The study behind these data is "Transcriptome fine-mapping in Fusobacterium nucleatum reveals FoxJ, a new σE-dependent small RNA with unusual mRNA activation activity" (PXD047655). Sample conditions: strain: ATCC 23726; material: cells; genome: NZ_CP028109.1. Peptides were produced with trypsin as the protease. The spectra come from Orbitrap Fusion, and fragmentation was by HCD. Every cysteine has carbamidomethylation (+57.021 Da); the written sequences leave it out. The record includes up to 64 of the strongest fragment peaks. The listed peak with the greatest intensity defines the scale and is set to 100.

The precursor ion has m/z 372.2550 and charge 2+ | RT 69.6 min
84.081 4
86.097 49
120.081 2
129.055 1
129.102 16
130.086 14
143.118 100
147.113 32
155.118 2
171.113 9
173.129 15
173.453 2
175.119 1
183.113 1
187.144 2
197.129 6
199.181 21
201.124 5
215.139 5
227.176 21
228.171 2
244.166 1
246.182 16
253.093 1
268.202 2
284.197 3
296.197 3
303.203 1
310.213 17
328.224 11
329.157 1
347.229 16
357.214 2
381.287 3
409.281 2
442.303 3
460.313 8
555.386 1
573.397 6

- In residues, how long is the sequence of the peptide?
  Residues: 7.

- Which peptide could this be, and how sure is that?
  GILLTVK
Confidence in the match: very high

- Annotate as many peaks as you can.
  147.113 y1 +K | 246.182 y2 +V | 347.229 y3 +T | 460.313 y4 +L | 573.397 y5 +L | 171.113 b2 +GI | 284.197 b3 +L | 129.102 y1-H2O | 130.086 y1-NH3 | 228.171 y2-H2O | 442.303 y4-H2O | 555.386 y5-H2O | 143.118 a2 | 173.129 internal TV-CO | 183.113 internal TV-H2O | 187.144 internal LT-CO | 197.129 internal LT-H2O | 199.181 internal IL-CO | 201.124 internal TV | 215.139 internal LT | 227.176 internal IL | 310.213 internal LLT-H2O | 328.224 internal LLT | 84.081 imm K-NH3 | 86.097 imm L/I

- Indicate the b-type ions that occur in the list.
  b2 and b3.

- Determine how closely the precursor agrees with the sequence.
  Error +0.2 ppm vs. calculated m/z 372.2549.

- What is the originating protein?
  Flavin reductase like domain-containing protein (HMPREF0397_0012, D5R9X7), residues 22 to 28.